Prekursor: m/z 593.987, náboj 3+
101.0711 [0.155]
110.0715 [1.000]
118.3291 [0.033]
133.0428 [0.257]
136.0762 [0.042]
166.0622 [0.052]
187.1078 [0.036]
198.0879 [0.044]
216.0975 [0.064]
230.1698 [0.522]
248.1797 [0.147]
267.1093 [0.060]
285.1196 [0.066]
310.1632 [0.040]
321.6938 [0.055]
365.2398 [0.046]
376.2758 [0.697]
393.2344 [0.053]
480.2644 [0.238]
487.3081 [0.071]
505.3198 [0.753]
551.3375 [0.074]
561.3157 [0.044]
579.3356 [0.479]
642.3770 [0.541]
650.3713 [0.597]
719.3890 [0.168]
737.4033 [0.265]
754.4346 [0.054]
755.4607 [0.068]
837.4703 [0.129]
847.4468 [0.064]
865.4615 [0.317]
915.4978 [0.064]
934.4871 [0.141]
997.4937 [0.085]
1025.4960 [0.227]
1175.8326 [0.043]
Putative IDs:
1. [+229.1629]-YSVASQC[+57.0215]LHEK[+229.1629] [secure]
Modifications: a TMT 6/10/11-plex tag on the N-terminus, carbamidomethylation on C7 and a TMT 6/10/11-plex tag on K11
Chemical formula: C72[13C]8H128N18[15N]2O23S
Monoisotopic mass: 1778.9391 Da
Share of listed intensity explained: 92%
From protein: Interleukin-1 receptor-associated kinase 4 (IRAK4, Q9NWZ3)
Location: 430-440
Taxon: Homo sapiens
Observed mass: 1778.939 Da
Cleavage: one end was not made by the enzyme
Order taken from the database: none
Matched peaks: 110.0715 immonium H; 505.3198 y2; 376.2758 y1; 650.3713 b4; 642.3770 y3; 230.1698 tag ion; 579.3356 b3; 865.4615 b6; 737.4033 b5; 133.0428 immonium C(cam); 480.2644 b2; 1025.4960 b7; 719.3890 b5-H2O; 101.0711 immonium Q; 837.4703 a6; 997.4937 a7; 551.3375 a3; 487.3081 y2-H2O; 755.4607 y4; 915.4978 y5; 216.0975 SQ internal; 847.4468 b6-H2O; 267.1093 HE internal; 321.6938 y3(2+); 393.2344 b1; 365.2398 a1; 198.0879 SQ-H2O internal; 136.0762 immonium Y; 187.1078 SV internal

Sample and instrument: The analysed material came from Homo sapiens. Lysate mix (HEK293, K-562, placenta, HepG2) incubated with kinobeads and inhibitor dose series (30 uM start, 5-fold dilution); TMT labelled, no offline fractionation, Orbitrap LC-MS/MS. Experimental condition: material: lysate mix of HEK293, K-562, HepG2 cells and placenta; method: kinobeads pull-down, TMT labelled. Proteolytic enzyme: trypsin.